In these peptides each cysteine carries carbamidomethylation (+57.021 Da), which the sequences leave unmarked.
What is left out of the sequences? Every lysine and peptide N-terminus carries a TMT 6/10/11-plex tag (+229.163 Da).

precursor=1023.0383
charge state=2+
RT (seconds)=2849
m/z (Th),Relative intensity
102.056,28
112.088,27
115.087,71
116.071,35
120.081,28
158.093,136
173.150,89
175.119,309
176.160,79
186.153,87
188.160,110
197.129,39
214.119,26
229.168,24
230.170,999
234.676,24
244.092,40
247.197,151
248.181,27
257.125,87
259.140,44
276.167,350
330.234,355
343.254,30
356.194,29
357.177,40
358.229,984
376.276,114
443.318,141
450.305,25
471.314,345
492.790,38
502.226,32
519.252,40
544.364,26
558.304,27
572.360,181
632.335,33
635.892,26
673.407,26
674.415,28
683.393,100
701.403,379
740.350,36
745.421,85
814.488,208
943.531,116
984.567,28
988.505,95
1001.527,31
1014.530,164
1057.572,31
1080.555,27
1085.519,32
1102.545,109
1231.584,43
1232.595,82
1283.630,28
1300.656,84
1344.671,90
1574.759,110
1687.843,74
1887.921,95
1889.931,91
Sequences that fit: {"QITELENGGEILNETR": "near certain"}
PTMs: only the fixed ones; Formula: C83[13C]4H146N23[15N]O32; Calculated mass: 2044.0640 Da; Precursor error: -0.9 ppm; Backbone bonds with an ion: 12 of 15; Organism: Mus musculus; Order taken from the database: G8-E10, N13-E14
Explained peaks:
y1 175.119
y2 276.167
y4 519.252
y5 632.335
y6 745.421
y9 988.505
y10 1102.545
y11 1231.584
y12 1344.671
y14 1574.759
y15 1687.843
b1 358.229
b2 471.314
b3 572.360
b4 701.403
b5 814.488
b6 943.531
b7 1057.572
b10 1300.656
y1-NH3 158.093
y2-NH3 259.140
y4-NH3 502.226
y10-NH3 1085.519
b4-H2O 683.393
b10-NH3 1283.630
a1 330.234
a2 443.318
a3 544.364
a4 673.407
prec-NH3^2 1014.530
internal EN 244.092
internal LEN 357.177
E immonium 102.056
R-NH3 immonium 112.088
intact tag 230.170

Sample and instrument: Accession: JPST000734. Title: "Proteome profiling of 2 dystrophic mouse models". The sample material stems from Mus musculus. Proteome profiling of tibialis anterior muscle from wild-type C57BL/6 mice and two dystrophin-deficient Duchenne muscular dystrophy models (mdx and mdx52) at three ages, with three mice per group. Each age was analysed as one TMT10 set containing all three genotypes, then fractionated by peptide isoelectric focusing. The sample: strain: C57BL/6 background; material: tibialis anterior muscle; health: mixed: healthy and Duchenne muscular dystrophy models; time: 80 weeks of age; multiplexed genotypes: wild type, mdx, mdx52 (3 mice each); fraction: IEF fraction 23. Digestion protease: trypsin. The measurements used Q Exactive as the mass spectrometer and HCD for fragmentation.